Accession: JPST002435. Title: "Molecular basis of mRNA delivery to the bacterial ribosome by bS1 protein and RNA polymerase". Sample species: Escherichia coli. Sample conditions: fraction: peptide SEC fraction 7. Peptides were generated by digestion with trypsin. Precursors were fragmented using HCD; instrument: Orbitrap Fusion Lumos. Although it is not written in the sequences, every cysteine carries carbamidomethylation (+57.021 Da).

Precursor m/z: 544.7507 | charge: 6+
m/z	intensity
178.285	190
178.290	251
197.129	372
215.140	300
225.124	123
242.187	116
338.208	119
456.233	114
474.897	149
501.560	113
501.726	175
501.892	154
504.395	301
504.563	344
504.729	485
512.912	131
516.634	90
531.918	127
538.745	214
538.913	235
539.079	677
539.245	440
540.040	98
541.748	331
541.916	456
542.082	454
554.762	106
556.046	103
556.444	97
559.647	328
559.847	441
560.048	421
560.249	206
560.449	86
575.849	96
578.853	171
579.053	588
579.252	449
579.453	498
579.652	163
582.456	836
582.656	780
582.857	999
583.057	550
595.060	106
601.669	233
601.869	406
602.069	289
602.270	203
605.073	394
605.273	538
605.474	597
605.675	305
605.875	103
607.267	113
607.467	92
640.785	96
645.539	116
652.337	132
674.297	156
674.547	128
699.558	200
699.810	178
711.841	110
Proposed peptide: EILNTDSMHYHGSNAGNGGTVHSDEIASHGR
ID confidence: 60%
Alternative assignments: another sequence or form (40%)
Observed mass: 3262.461 Da
Explained peaks: 215.14 a(2), 225.12 b(2)-H2O, 338.21 b(3)-H2O, 456.23 y(4), 474.90 y(14)³⁺, 504.40 y(29)⁶⁺, 504.56 y(29)⁶⁺ iso1, 504.73 y(29)⁶⁺ iso2, 512.91 y(15)³⁺, 531.92 y(16)³⁺, 541.75 precursor-H2O⁶⁺, 541.92 precursor-NH3⁶⁺, 542.08 precursor-NH3⁶⁺ iso1, 554.76 y(10)²⁺, 699.81 b(12)²⁺, 711.84 y(14)²⁺